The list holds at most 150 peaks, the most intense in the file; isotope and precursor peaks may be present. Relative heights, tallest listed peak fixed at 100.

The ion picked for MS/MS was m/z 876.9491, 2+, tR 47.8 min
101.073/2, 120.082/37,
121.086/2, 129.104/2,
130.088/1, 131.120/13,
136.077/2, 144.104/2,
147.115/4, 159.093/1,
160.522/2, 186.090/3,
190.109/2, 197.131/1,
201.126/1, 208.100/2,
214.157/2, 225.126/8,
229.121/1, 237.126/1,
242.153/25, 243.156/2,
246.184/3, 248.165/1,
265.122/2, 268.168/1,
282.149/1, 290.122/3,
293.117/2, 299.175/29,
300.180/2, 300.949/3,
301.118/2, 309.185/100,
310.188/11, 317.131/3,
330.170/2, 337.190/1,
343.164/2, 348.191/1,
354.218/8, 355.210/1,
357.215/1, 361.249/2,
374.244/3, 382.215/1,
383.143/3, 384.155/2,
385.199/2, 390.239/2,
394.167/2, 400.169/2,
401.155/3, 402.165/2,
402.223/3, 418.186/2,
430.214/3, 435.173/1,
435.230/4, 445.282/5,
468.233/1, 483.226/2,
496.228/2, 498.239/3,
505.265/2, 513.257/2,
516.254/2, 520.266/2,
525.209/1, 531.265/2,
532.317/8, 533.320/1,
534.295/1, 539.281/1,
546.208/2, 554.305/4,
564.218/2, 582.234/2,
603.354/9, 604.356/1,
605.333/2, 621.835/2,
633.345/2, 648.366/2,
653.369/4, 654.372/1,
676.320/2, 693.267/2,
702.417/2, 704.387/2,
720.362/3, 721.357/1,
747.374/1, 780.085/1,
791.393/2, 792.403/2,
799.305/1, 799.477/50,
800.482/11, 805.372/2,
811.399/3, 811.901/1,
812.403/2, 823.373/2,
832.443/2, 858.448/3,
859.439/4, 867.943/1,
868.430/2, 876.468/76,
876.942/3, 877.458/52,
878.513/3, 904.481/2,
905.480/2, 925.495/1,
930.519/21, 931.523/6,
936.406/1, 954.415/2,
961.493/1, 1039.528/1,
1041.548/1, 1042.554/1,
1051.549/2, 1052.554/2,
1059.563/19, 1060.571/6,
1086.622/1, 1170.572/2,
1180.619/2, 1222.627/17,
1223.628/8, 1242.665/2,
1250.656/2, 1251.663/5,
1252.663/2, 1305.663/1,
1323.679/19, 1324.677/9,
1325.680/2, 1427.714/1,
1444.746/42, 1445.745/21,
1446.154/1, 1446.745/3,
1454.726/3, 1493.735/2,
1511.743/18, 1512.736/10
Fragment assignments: y1 +K at 147.115 | y2 +V at 246.184 | y3 +Q at 374.244 | y4 +A at 445.282 | y5 +S at 532.317 | y6 +A at 603.354 | y7 +V at 702.417 | y8 +P at 799.477 | y9 +M at 930.519 | y10 +E at 1059.563 | y11 +Y at 1222.627 | y12 +T at 1323.679 | y13 +M at 1454.726 | y14 +G at 1511.743 | b2 +LQ at 242.153 | b3 +G at 299.175 | b4 +M at 430.214 | b5 +T at 531.265 | b7 +YE at 823.373 | b8 +M at 954.415 | y1-H2O at 129.104 | y1-NH3 at 130.088 | y3-NH3 at 357.215 | y10-H2O at 1041.548 | y12-H2O at 1305.663 | y14-H2O at 1493.735 | y14-H2O^2 at 747.374 | y15-H2O^2 at 811.399 | b2-NH3 at 225.126 | b3-NH3 at 282.149 | b5-H2O at 513.257 | b6-H2O at 676.320 | b7-H2O at 805.372 | b8-H2O at 936.406 | a2 at 214.157 | a4 at 402.223 | p-H2O^2 at 867.943 | p-NH3^2 at 868.430 | p^2 at 876.942 | internal QG at 186.090 | internal PV at 197.131 | internal TY-CO at 237.126 | internal TY at 265.122 | internal PVA at 268.168 | internal GMT at 290.122 | internal YE at 293.117 | internal QGM at 317.131 | internal TYE at 394.167 | internal MTYE at 525.209 | imm. Q at 101.073 | imm. Y at 136.077 | b2 iso1 at 243.156 | b3 iso1 at 300.180 | y5 iso1 at 533.320 | y6 iso1 at 604.356 | y8 iso1 at 800.482 | y15-H2O^2 iso1 at 811.901 | y15-H2O^2 iso2 at 812.403 | y9 iso1 at 931.523 | y10-H2O iso1 at 1042.554 | y10 iso1 at 1060.571 | y11 iso1 at 1223.628 | y12 iso1 at 1324.677 | y12 iso2 at 1325.680 | y14 iso1 at 1512.736
Top candidate: LQGMTYEMPVASAQVK
Confidence: 99%
Molecular formula: C76H125N19O24S2
Mass error: +14.3 ppm
Share of listed intensity explained: 42%
Cleavages seen: 14 of 15
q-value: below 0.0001
Stretches of unproven order: L1-Q2

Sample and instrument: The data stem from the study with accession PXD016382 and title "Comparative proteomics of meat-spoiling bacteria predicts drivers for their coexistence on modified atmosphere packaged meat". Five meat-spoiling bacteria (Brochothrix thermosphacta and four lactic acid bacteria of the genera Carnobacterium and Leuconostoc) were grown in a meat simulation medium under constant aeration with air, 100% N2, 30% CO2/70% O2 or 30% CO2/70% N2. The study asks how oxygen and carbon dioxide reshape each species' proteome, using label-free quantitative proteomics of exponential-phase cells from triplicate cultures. The sample: material: bacterial cells; medium: meat simulation medium; time: exponential growth phase. Enzyme: trypsin. Fragmentation was carried out by HCD, with Q Exactive HF-X as the instrument.